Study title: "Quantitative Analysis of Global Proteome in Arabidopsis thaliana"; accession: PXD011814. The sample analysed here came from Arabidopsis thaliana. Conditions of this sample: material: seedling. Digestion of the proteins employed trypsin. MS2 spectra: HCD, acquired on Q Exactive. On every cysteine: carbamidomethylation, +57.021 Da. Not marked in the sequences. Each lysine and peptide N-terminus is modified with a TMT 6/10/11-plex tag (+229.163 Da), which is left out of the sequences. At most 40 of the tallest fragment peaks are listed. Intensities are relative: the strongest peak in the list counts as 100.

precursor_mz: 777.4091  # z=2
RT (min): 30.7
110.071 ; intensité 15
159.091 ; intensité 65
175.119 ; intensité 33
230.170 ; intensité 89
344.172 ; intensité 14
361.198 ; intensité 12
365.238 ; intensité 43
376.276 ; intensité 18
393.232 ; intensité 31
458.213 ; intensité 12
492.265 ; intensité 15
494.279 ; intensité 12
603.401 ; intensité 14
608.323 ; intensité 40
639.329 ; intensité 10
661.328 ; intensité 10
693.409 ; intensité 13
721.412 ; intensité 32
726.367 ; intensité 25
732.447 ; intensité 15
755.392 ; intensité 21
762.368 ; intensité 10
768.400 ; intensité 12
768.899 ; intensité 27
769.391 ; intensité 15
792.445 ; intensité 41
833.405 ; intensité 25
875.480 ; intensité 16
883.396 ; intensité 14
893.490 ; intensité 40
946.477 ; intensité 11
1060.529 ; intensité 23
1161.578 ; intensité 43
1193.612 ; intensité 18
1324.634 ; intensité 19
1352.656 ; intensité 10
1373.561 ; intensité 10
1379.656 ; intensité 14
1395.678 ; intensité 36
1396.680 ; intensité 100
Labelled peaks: y1 +R (175.119) | y2 +W (361.198) | y4 +WN (661.328) | y5 +T (762.368) | y6 +A (833.405) | y8 +NL (1060.529) | y9 +T (1161.578) | b1 +Y (393.232) | b2 +T (494.279) | b3 +N (608.323) | b4 +L (721.412) | b5 +A (792.445) | b6 +T (893.490) | b8 +WN (1193.612) | y2-NH3 (344.172) | y3-NH3 (458.213) | b6-H2O (875.480) | a1 (365.238) | a4 (693.409) | prec-H2O²⁺ (768.400) | prec-NH3²⁺ (768.899) | W immonium (159.091) | cleaved tag (230.170)
Best match: YTNLATWNWR
Certainty: 0.99
Elemental formula: C70[13C]4H105N18[15N]O18 | Monoisotopic mass: 1552.7990 Da | Mass error: +3.0 ppm | Intensity explained: 65% | Bond coverage: 8 of 9 | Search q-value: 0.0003 | Species: Arabidopsis thaliana